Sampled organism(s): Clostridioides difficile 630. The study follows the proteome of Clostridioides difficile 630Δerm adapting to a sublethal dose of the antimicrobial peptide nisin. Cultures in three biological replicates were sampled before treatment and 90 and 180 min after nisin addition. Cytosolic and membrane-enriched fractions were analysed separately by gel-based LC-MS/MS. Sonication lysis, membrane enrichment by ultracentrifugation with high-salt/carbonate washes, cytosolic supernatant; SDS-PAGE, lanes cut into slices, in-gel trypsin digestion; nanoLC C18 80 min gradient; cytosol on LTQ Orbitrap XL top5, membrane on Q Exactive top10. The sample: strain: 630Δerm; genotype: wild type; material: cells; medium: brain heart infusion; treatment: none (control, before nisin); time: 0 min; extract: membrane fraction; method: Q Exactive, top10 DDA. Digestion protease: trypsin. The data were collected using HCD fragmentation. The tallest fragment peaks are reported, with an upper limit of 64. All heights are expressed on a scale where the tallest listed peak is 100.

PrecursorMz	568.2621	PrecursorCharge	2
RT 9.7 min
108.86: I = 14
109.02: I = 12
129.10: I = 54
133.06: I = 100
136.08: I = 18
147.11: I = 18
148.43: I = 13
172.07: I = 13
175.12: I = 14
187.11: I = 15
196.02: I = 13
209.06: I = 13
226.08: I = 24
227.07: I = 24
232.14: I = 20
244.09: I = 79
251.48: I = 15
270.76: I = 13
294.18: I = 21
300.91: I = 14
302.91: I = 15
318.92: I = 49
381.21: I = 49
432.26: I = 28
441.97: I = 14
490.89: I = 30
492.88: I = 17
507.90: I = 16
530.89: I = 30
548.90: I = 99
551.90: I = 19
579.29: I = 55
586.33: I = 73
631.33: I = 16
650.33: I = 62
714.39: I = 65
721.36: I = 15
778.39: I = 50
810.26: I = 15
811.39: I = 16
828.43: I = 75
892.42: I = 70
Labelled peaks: y1 +R = 175.12, y2 +G = 232.14, y4 +SL = 432.26, y5 +M(ox) = 579.29, y6 +A = 650.33, y7 +A = 721.36, y8 +G = 778.39, y9 +N = 892.42, b2 +DQ = 244.09, y6-CH4SO = 586.33, y8-CH4SO = 714.39, y9-CH4SO = 828.43, b2-H2O = 226.08, b2-NH3 = 227.07
Top hit: DQNGAAM(ox)SLGR (secure)
PTMs: oxidation on M7
Calculated monoisotopic mass: 1134.5088 Da
Matched intensity: 47%
Source protein: Formate acetyltransferase (plfB, Q189V5)
Location: 257-267
Organism: Clostridioides difficile
Measured neutral mass: 1134.510 Da
Residues whose order the peaks leave open: D1-Q2, S8-L9